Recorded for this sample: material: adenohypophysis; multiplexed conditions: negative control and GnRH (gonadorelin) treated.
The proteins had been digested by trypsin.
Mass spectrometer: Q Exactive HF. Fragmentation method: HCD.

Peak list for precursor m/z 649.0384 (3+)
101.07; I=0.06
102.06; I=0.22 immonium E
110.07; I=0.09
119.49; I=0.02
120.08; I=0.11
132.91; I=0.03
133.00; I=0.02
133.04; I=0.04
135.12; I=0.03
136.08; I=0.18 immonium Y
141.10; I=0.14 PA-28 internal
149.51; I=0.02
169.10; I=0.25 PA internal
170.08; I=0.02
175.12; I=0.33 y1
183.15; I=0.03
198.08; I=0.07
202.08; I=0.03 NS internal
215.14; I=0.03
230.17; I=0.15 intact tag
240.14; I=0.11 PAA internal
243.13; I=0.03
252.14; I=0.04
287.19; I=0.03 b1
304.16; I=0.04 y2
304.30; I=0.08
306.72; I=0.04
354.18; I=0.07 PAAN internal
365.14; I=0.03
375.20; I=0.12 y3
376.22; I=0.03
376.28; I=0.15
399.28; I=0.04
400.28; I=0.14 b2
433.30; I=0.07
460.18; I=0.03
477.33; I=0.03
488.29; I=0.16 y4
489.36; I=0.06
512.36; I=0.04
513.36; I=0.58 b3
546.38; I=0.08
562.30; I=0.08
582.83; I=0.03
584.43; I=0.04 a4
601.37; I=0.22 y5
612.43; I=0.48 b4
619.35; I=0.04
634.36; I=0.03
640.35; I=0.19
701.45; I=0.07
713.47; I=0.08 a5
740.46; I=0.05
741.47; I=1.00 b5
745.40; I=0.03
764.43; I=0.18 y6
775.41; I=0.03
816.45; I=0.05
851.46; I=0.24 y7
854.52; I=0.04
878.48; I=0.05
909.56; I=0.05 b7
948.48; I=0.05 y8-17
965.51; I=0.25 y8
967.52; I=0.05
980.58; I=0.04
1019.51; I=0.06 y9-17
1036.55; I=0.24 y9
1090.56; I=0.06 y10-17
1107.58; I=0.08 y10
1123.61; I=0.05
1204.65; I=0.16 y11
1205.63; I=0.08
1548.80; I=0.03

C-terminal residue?
R = arginine.

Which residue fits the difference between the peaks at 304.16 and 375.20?
A gap of 71.04 fits alanine (A), residue mass 71.04.

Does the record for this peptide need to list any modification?
Yes, namely a TMT 6/10/11-plex tag on the N-terminus.

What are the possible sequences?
{"(+229.16)-GLLVEPAANSYLLAER": 0.99}